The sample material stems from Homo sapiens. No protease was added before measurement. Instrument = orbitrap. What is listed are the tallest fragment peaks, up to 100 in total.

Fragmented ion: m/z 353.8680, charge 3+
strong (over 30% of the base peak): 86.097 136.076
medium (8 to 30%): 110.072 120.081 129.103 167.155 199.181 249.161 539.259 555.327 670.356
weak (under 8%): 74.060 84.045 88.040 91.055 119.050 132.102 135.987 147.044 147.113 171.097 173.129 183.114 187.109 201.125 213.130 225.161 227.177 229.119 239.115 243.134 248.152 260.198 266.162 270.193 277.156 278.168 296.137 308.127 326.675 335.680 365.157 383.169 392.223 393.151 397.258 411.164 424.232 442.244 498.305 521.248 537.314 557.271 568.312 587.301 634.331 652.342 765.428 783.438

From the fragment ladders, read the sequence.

The 3+ precursor at m/z 353.8680 corresponds to a neutral mass of 1058.582 Da.

y ions read from the C-terminal end; the starting point is water plus a proton (19.018):
y1 132.102: +113.084 = L/I
y2 260.198: +128.096 = K
y3 397.258: +137.060 = H
y4 498.305: +101.047 = T
y5 555.327: +57.022 = G
y6 670.356: +115.029 = D
y7 783.438: +113.082 = L/I
Delta mass, final y ion to intact peptide (MH+): 276.15 = perhaps L/I + Y (order unknown)

Together the steps give [gap 276.15]LDGTHKL, with each open stretch written as its mass. Read L as L or I.

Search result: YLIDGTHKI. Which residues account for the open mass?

The gap of 276.15 is YL, calculated 276.147.
Its calculated mass is 1058.576 Da, and the precursor gives 1058.582.

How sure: 0.99
Marked peaks: y1 at 132.102; y2 at 260.198; y3 at 397.258; y4 at 498.305; y5 at 555.327; y5^2+ at 278.168; y6 at 670.356; y6^2+ at 335.680; y7 at 783.438; y7^2+ at 392.223; b2 at 277.156; y5-H2O at 537.314; y6-H2O at 652.342; y6-H2O^2+ at 326.675; y7-H2O at 765.428; a2 at 249.161; int. LI-CO at 199.181; int. ID-CO at 201.125; int. LI at 227.177; int. ID at 229.119; int. TH at 239.115; int. HK at 266.162; int. GTH at 296.137; int. DGTH at 411.164; int. GTHK at 424.232; imm. T at 74.060; imm. L/I at 86.097; imm. D at 88.040; imm. H at 110.072; imm. Y at 136.076